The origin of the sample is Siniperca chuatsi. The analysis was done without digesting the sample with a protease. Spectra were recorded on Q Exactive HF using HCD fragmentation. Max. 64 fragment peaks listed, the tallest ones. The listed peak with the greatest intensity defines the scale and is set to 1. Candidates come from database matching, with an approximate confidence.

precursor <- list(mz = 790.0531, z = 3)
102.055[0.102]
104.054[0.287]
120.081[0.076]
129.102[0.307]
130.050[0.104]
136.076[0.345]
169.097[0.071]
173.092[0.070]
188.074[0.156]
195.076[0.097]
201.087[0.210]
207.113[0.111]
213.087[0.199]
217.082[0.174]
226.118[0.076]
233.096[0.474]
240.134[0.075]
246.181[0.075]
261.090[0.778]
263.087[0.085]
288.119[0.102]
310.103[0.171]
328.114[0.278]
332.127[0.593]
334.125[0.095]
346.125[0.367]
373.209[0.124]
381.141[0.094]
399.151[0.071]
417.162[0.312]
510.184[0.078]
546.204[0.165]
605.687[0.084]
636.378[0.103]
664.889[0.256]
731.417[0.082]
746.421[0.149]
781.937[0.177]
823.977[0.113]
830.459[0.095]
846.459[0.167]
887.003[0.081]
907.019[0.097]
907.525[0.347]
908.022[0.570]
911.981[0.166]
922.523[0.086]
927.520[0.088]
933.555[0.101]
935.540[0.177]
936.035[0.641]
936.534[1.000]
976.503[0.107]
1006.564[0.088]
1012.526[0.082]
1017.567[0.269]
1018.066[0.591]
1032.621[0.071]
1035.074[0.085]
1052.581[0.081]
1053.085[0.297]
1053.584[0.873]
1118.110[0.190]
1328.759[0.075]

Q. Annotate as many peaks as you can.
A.
m/z 373.209: y3
m/z 933.555: y7
m/z 1032.621: y8
m/z 636.378: y11 2+
m/z 1328.759: y12
m/z 664.889: y12 2+
m/z 746.421: y13 2+
m/z 781.937: y14 2+
m/z 846.459: y15 2+
m/z 911.981: y16 2+
m/z 976.503: y17 2+
m/z 130.050: b1
m/z 346.125: b3
m/z 417.162: b4
m/z 546.204: b5
m/z 129.102: y1-H2O
m/z 213.087: b2-H2O
m/z 328.114: b3-H2O
m/z 399.151: b4-H2O
m/z 102.055: a1
m/z 226.118: GPA internal
m/z 240.134: PAA internal
m/z 288.119: TDA internal
m/z 332.127: AEM internal
m/z 104.054: Imm-M
m/z 136.076: Imm-Y

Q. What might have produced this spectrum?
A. (ac)-STDAEMEAYGPAAVYLRKPEK
Probability: 99%

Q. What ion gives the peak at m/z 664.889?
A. m/z 664.889: y12 2+, the last 12 residues (GPAAVYLRKPEK), charge 2+.